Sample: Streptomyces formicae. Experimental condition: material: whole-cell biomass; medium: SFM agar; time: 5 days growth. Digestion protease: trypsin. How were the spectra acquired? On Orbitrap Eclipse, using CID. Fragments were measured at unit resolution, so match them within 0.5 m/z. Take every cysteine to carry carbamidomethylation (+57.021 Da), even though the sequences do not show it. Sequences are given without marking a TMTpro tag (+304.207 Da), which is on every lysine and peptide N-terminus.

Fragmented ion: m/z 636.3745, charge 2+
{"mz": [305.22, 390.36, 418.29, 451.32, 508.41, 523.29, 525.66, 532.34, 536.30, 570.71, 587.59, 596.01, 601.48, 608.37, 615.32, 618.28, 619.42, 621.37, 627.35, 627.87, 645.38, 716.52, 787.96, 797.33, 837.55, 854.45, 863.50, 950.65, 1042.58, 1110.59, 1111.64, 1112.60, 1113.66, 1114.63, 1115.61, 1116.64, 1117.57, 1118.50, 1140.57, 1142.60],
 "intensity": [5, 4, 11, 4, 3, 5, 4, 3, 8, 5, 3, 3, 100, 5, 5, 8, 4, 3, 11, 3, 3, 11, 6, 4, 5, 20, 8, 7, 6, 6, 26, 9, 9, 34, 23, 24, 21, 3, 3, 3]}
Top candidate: LGGLAFSFR [99%]
PTMs: only the fixed ones
Calculated monoisotopic mass: 1270.7358 Da
Mass error: -1.1 ppm
Observed mass: 1270.734 Da
Order taken from the database: F8-R9
Peak assignments: 418.29 (b1), 532.34 (b3), 645.38 (b4), 716.52 (b5), 797.33 (y7), 854.45 (y8), 863.50 (b6), 950.65 (b7)